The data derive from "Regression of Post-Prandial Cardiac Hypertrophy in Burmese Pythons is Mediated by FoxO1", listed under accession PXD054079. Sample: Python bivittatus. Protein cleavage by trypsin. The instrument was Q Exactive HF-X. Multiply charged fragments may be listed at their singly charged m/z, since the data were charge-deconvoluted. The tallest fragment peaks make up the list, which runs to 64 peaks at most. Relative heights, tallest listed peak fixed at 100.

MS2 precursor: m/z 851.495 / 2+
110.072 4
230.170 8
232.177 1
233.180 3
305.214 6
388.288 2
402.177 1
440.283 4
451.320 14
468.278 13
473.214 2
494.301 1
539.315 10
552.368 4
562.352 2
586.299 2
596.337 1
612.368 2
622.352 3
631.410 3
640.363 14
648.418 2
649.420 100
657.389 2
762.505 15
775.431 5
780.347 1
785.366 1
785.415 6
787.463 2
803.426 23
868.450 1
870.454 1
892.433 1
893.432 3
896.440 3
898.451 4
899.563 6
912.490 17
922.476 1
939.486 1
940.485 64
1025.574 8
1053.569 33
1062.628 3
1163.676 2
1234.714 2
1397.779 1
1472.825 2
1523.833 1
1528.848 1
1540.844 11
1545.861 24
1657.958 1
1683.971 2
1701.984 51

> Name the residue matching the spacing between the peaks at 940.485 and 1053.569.
Subtraction gives 113.084, which matches the residue mass of leucine or isoleucine (L/I) (113.084).

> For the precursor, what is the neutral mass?
1700.975 Da. Working: subtract the proton mass 1.00728 from the m/z, then multiply by 2.

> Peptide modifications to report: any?
Yes, it bears a TMTpro tag on the N-terminus and a TMTpro tag on K9.

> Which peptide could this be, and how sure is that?
[+304.2071]-YATYHIPTK[+304.2071]
Conf.: almost certain, 99%
Next best: none found

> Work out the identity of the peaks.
{"110.072": "imm(H)", "305.214": "cleaved tag", "402.177": "internal TYH", "440.283": "a1", "451.320": "y1", "468.278": "b1", "473.214": "internal ATYH", "539.315": "b2", "552.368": "y2", "612.368": "a3", "622.352": "b3-H2O", "631.410": "y3-H2O", "640.363": "b3", "649.420": "y3", "762.505": "y4", "775.431": "a4", "785.415": "b4-H2O", "803.426": "b4", "899.563": "y5", "912.490": "a5", "922.476": "b5-H2O", "940.485": "b5", "1025.574": "a6", "1053.569": "b6", "1062.628": "y6", "1163.676": "y7", "1234.714": "y8", "1701.984": "prec"}